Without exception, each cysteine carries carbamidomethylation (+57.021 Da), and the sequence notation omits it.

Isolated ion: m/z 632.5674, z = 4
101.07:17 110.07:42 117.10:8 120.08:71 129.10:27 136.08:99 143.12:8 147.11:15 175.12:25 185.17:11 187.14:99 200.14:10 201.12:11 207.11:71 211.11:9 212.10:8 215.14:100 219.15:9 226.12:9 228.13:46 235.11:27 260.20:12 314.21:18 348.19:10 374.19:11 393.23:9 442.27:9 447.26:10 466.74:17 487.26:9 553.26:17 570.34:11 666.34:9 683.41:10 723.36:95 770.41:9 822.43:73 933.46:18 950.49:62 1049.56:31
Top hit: AYINTNHPNFLGAAAAMSHVVSNK
ID confidence: 0.60
Matched peaks:
110.07 → H immonium
120.08 → F immonium
129.10 → y1-H2O
136.08 → Y immonium
147.11 → y1
207.11 → a2
235.11 → b2
348.19 → b3
447.26 → y4
666.34 → y6-NH3
770.41 → y7

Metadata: Source species: Neurospora crassa. Conditions of this sample: strain: FGSC 2489; genotype: wild type; medium: Vogel's salts, pre-grown on 2% sucrose; treatment: D-galacturonic acid + L-rhamnose; dose: 1 mM each; time: 2 minute. Proteolysis: trypsin. The experiment used Q Exactive as its mass spectrometer.